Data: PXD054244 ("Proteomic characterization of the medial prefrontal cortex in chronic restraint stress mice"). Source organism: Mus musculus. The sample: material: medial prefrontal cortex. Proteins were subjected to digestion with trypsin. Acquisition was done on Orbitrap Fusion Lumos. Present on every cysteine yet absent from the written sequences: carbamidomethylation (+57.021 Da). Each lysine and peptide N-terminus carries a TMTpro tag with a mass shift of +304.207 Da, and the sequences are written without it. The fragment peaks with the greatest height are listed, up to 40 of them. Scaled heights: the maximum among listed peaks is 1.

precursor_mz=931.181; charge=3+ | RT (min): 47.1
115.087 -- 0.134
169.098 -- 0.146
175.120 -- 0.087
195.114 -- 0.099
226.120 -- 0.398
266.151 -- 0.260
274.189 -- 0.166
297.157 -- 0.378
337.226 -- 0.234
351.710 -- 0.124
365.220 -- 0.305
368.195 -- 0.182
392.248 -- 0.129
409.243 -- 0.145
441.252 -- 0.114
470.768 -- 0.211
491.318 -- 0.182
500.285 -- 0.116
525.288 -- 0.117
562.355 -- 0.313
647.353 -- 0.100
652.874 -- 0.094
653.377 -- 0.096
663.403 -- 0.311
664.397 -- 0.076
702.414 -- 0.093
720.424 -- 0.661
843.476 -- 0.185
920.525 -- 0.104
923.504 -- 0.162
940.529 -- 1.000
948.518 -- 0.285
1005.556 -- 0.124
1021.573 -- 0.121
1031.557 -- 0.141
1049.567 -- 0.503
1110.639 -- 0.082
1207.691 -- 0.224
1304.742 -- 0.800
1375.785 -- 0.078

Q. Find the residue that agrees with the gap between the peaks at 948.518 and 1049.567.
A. The gap equals 101.049 and corresponds to threonine (T), which has a residue mass of 101.048.

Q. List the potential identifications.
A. SVATGPMTPQAAAPPAVPPVFPEVR - secure

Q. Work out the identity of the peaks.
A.
175.120 y1
274.189 y2
500.285 y4
647.353 y5
843.476 y7
940.529 y8
470.768 y8^2
1110.639 y10
1207.691 y11
1304.742 y12
652.874 y12^2
1375.785 y13
392.248 b1
491.318 b2
562.355 b3
663.403 b4
720.424 b5
948.518 b7
1049.567 b8
923.504 y8-NH3
702.414 b5-H2O
1031.557 b8-H2O
920.525 a7
1021.573 a8
169.098 AP internal
195.114 PP internal
226.120 PQ internal
266.151 APP internal
297.157 PQA internal
365.220 PPAV internal
368.195 PQAA internal
441.252 PPVF internal
653.377 y12^2 13C

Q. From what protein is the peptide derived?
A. G protein-regulated inducer of neurite outgrowth 1 (Gprin1, Q3UNH4), residues 788 to 812.

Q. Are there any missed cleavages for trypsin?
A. No.

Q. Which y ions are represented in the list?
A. y1, y2, y4, y5, y7, y8, y10, y11, y12 and y13.

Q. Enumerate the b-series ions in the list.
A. b1, b2, b3, b4, b5, b7 and b8.